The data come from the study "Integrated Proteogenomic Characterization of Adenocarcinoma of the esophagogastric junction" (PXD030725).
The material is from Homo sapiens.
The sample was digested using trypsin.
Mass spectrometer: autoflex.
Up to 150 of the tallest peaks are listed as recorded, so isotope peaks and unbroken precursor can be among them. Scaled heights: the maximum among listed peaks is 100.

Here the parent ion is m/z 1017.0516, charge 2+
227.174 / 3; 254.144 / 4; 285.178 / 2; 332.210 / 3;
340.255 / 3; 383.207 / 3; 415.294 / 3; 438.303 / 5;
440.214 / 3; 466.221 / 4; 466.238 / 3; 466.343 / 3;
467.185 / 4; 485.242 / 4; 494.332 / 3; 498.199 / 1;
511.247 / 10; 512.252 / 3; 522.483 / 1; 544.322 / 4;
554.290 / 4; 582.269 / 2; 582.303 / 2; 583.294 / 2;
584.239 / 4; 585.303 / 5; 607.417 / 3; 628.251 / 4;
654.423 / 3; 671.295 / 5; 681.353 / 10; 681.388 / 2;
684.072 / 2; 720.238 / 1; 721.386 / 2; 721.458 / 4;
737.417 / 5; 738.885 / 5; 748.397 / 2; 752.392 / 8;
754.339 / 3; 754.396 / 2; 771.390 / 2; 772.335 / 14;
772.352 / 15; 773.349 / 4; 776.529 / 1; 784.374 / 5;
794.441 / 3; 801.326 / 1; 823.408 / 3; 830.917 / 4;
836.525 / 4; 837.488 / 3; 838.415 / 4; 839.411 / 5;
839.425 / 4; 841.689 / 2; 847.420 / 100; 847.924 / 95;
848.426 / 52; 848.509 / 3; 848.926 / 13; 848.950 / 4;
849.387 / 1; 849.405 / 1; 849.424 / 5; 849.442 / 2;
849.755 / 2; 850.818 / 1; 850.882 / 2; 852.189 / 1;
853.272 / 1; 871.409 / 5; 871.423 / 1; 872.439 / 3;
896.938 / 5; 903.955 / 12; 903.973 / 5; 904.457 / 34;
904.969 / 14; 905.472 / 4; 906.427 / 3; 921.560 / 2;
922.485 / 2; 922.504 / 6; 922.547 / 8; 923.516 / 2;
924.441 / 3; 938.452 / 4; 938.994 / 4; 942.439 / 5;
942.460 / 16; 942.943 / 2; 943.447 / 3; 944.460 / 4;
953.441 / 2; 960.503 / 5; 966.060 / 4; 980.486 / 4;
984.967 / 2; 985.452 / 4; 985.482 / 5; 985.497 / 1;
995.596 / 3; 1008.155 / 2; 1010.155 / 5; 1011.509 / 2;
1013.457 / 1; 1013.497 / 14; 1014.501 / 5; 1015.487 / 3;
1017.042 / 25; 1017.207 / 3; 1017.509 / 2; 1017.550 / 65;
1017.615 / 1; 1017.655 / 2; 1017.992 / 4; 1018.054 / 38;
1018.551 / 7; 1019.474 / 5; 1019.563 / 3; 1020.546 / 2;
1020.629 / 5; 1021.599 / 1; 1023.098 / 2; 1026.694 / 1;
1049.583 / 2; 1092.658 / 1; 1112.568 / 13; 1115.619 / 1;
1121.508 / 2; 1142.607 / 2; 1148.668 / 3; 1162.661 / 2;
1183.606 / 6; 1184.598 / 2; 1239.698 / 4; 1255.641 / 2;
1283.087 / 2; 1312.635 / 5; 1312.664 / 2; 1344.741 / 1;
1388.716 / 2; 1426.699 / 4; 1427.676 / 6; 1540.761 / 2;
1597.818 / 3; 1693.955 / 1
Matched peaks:
| m/z | ion |
|---|---|
| 227.174 | b2 |
| 340.255 | b3 |
| 494.332 | b5 |
| 511.247 | int. PGINE |
| 512.252 | int. PGINE 13C |
| 583.294 | y11-H2O++ |
| 607.417 | b6 |
| 671.295 | y5 |
| 721.458 | b7 |
| 754.339 | y6-H2O |
| 772.352 | y6 |
| 773.349 | y6 13C |
| 838.415 | y16-H2O++ |
| 847.420 | y16++ |
| 847.924 | y16++ 13C |
| 848.426 | y16++ 13C2 |
| 848.926 | y16++ 13C3 |
| 871.409 | y7 |
| 903.973 | y17++ |
| 924.441 | y8-H2O |
| 942.460 | y8 |
| 960.503 | y18++ |
| 1013.497 | y9 |
| 1014.501 | y9 13C |
| 1017.042 | parent++ |
| 1020.629 | b10 |
| 1112.568 | y10 |
| 1162.661 | b12 |
| 1183.606 | y11 |
| 1312.635 | y12 |
| 1426.699 | y13 |
ID: ILIPGINEAVAAVTEEEHK [99%]
PTMs: none | Molecular formula: C90H149N23O30 | Calculated monoisotopic mass: 2032.0841 Da | Error: +2.2 ppm | Protein's organism: Homo sapiens | Peptide ends: one end was not made by the enzyme | Order not shown by the fragments: P4-G5, E15-K19